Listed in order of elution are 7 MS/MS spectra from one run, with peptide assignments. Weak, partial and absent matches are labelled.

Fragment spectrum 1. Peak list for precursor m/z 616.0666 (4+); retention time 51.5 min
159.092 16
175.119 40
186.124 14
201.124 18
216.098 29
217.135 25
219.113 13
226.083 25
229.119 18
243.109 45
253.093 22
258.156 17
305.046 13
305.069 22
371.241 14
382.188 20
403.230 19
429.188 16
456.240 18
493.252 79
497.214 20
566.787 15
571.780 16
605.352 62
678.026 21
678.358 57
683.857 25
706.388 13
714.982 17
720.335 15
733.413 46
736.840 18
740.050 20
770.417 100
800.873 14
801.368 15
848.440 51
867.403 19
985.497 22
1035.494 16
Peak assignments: 175.12 is y1 +R, 770.42 is y8, 683.86 is y14^2, 456.24 is y14^3, 678.03 is y20^3, 740.05 is y21^3 +W, 243.11 is b2 +NQ, 429.19 is b3 +W, 226.08 is b2-NH3, 159.09 is W immonium, 678.36 is y20^3 iso1
Peptide call: NQWPVRDPTPQDAGKPSGPGSIR picked at isotope +1 60% / anything else 40%

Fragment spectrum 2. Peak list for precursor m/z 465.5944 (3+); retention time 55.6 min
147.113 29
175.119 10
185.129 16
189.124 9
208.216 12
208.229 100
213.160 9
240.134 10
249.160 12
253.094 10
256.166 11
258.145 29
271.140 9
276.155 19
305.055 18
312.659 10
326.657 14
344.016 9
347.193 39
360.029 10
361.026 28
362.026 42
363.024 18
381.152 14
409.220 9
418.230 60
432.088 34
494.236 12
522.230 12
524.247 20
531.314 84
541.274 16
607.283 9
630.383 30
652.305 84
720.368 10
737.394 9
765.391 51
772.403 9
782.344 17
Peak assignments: 147.11 is y1 +K, 276.16 is y2 +E, 347.19 is y3 +A, 418.23 is y4 +A, 531.31 is y5 +L, 630.38 is y6 +V, 409.22 is b3 +[Carbamidomethyl]-TLH, 524.25 is b4 +D, 652.31 is b5 +Q, 326.66 is b5^2, 765.39 is b6 +L, 258.15 is y2-H2O, 737.39 is a6, 185.13 is int(LA), 213.16 is int(LV), 253.09 is int(HD), 256.17 is int(LAA), 381.15 is int(HDQ), 494.24 is int(LHDQ)
Peptide call: [Carbamidomethyl]-TLHDQLVLAAEK 55% / TLH[Carbamidomethyl]DQLVLAAEK 20% / anything else 25%

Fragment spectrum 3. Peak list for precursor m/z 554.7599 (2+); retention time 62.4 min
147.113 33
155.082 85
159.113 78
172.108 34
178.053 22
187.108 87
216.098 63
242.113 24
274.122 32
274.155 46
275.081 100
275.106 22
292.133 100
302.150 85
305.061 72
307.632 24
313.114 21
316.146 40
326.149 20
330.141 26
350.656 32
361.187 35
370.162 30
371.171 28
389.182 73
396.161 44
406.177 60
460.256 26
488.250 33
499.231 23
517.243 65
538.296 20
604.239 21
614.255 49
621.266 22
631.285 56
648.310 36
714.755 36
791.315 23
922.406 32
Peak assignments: 292.13 is y2 +C[Carbamidomethyl]L, 406.18 is y3 +N, 621.27 is y5 +SQ, 922.41 is y8 +PGF, 187.11 is b2 +VS, 488.25 is b5 +PGF, 274.12 is y2-H2O, 604.24 is y5-NH3, 159.11 is a2, 460.26 is a5, 242.11 is int(SPG), 302.15 is int(PGF), 330.14 is int(SQN), 389.18 is int(SPGF), 517.24 is int(PGFSQ), 631.29 is int(PGFSQN)
Peptide call: VSPGFSQNC[Carbamidomethyl]L 75% / anything else 25%

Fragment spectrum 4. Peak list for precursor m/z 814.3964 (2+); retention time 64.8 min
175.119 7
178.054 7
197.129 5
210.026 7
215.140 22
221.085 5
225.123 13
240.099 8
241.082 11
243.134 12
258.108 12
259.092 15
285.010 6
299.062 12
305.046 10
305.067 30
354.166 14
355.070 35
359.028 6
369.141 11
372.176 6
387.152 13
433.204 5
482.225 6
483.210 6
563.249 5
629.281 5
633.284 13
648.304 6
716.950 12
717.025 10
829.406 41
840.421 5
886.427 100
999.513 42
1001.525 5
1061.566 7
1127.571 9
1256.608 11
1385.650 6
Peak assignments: 175.12 is y1 +R, 433.20 is y3 +ET[Formyl], 633.28 is y5 +AE, 829.41 is y7 +PV, 886.43 is y8 +G, 999.51 is y9 +L, 1127.57 is y10 +Q, 1256.61 is y11 +E, 1385.65 is y12 +E, 243.13 is b2 +EL, 372.18 is b3 +E, 629.28 is b5 +EQ, 225.12 is b2-H2O, 354.17 is b3-H2O, 483.21 is b4-H2O, 215.14 is a2, 197.13 is int(PV), 240.10 is int(EQ-H2O), 241.08 is int(EE-H2O), 258.11 is int(EQ), 259.09 is int(EE), 369.14 is int(EEQ-H2O), 387.15 is int(EEQ)
Peptide call: ELEEQLGPVAEET[Formyl]R 90%
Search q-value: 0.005
Protein: Apolipoprotein E (Apoe, P08226)
Location: 87-100
Residues the ladder does not order: E1-L2, P8-V9, A10-E11, E12-T13

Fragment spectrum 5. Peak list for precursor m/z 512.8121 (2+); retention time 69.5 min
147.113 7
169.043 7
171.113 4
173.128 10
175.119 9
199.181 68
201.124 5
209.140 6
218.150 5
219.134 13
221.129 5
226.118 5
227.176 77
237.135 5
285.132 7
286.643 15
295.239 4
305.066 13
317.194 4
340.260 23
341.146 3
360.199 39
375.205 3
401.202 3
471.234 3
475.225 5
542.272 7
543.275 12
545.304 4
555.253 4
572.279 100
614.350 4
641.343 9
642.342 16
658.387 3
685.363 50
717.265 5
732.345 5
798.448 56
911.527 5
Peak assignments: 175.12 is y1 +R, 360.20 is y3 +QG, 475.23 is y4 +D, 572.28 is y5 +P, 286.64 is y5^2, 685.36 is y6 +L, 798.45 is y7 +I, 911.53 is y8 +L, 227.18 is b2 +LL, 340.26 is b3 +I, 555.25 is y5-NH3, 199.18 is a2, 341.15 is int(PDQ)
Peptide call: LLILPDQGR 99%
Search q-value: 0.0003
Protein: Serine protease inhibitor A3K (Serpina3k, P07759)
Location: 274-282
Peptide ends: one end was not made by the enzyme
Residues the ladder does not order: Q7-G8

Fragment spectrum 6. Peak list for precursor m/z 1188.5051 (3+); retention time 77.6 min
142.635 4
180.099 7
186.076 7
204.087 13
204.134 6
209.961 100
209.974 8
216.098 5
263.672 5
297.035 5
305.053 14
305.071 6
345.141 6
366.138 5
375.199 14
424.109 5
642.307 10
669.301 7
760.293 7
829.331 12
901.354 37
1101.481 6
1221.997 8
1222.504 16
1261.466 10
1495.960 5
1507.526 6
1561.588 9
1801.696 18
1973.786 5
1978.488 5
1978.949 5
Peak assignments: 204.13 is y2 +GK, 375.20 is y4 +GN, 669.30 is y6 +MY, 829.33 is y7 +C[Carbamidomethyl], 1261.47 is y11, 1801.70 is y17, 901.35 is y17^2, 1222.00 is y23^2, 760.29 is b8-H2O, 1101.48 is b11-H2O, 216.10 is int(TGG), 345.14 is int(SQE), 642.31 is int(PTVSQE), 1222.50 is y23^2 iso1
Peptide call: C[Carbamidomethyl]SETGGSVVELPTVSQEPSGPSDSETDC[Carbamidomethyl]MYGNGK picked at isotope +2 55% / anything else 45%

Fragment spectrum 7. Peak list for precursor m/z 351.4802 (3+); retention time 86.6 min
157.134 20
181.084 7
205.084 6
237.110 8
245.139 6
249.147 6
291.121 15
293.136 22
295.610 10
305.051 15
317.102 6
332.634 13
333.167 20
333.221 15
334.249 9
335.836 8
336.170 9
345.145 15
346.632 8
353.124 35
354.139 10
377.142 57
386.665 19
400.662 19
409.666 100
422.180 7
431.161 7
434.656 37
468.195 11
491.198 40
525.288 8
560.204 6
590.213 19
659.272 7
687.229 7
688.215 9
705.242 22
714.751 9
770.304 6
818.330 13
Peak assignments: none made
Peptide call: not identified

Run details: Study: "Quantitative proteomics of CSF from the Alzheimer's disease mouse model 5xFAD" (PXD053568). Organism(s): Mus musculus. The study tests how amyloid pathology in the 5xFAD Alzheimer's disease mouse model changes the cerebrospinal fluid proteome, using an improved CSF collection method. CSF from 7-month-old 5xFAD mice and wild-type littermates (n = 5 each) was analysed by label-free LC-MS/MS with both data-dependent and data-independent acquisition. The digesting enzyme was trypsin. MS2 spectra: HCD, acquired on Q Exactive HF.